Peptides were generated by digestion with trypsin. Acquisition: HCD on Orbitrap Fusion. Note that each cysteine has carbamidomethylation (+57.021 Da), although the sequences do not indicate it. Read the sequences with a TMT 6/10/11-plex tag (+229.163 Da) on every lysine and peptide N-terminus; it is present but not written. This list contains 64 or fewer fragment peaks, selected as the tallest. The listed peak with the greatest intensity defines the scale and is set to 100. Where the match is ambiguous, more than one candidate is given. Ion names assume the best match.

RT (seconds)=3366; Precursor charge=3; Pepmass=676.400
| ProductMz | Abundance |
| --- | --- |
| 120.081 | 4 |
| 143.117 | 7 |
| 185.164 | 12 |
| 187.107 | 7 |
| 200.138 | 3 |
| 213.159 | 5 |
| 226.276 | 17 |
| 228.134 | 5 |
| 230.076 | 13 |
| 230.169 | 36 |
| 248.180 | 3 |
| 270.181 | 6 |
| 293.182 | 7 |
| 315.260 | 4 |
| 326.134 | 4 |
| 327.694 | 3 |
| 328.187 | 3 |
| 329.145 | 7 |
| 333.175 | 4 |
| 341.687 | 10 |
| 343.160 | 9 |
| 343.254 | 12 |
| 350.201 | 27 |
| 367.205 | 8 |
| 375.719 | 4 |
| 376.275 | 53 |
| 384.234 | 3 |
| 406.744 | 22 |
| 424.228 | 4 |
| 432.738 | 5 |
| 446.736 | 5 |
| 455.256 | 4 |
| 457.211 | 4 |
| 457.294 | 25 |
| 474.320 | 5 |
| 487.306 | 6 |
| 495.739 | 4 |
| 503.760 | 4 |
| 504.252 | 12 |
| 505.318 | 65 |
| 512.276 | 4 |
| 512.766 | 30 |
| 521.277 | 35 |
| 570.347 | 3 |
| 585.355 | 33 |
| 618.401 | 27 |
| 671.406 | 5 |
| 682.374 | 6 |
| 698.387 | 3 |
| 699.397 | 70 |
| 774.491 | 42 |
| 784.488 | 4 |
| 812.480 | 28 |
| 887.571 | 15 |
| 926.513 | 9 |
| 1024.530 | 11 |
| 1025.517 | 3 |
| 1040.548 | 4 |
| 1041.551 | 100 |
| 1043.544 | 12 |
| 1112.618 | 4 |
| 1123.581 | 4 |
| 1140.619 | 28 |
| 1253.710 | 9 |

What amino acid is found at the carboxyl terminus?
K (lysine).

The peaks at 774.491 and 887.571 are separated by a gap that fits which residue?
The observed gap, 113.080, agrees with the residue mass of leucine or isoleucine (L/I), 113.084.

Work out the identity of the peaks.
376.28: y1 +K, 505.32: y2 +E, 618.40: y3 +L, 774.49: y5 +VG, 887.57: y6 +L, 343.25: b1 +L, 457.29: b2 +N, 585.36: b3 +Q, 699.40: b4 +N, 812.48: b5 +L, 1041.55: b7 +ND, 1140.62: b8 +V, 1253.71: b9 +L, 487.31: y2-H2O, 682.37: b4-NH3, 1024.53: b7-NH3, 315.26: a1, 671.41: a4, 784.49: a5, 1112.62: a8, 185.16: internal-VL-CO, 200.14: internal-NL-CO, 213.16: internal-VL, 228.13: internal-NL, 230.08: internal-ND, 270.18: internal-LVG, 328.19: internal-DVL, 329.15: internal-NDV, 343.16: internal-LND, 230.17: tag ion

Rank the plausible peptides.
LNQNLNDVLVGLEK
Posterior probability: 0.99

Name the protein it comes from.
Myc box-dependent-interacting protein 1 (BIN1, O00499), residues 259 to 272.